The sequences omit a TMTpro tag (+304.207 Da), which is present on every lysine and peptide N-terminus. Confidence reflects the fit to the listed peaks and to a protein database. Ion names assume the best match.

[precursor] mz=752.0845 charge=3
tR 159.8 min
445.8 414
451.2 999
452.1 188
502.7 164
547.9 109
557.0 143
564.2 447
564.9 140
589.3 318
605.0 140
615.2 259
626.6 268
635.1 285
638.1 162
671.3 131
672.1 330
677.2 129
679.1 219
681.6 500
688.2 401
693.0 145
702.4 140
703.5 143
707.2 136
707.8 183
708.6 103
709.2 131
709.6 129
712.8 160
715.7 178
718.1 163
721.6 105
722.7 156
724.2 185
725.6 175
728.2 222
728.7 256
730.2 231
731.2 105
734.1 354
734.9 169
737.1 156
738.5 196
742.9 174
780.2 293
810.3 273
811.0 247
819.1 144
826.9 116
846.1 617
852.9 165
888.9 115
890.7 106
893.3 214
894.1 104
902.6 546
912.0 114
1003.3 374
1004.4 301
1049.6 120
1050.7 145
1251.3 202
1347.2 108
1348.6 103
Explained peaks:
451.2 → y1 +K
564.2 → y2 +I
635.1 → y3 +A
1251.3 → y8
626.6 → y8++
780.2 → y11++ +GHL
445.8 → b5++
1003.3 → b6 +L
615.2 → b8++ +PE
672.1 → b9++ +I
810.3 → b11++ +YN
846.1 → b12++ +A
902.6 → b13++ +I
1004.4 → b6 isotope
Matches: {"FEDGHLPEIYNAIK": 0.95}
Theoretical neutral mass: 2253.2291 Da | Error: +1.2 ppm | Bond coverage: 8 of 13 | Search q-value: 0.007

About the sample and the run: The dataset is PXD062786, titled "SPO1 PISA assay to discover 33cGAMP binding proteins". The sample was obtained from Bacillus phage SPO1. Proteolysis: trypsin. MS instrument: Orbitrap Eclipse | fragmentation: CID. MS2 resolution: low (0.5 m/z tolerance).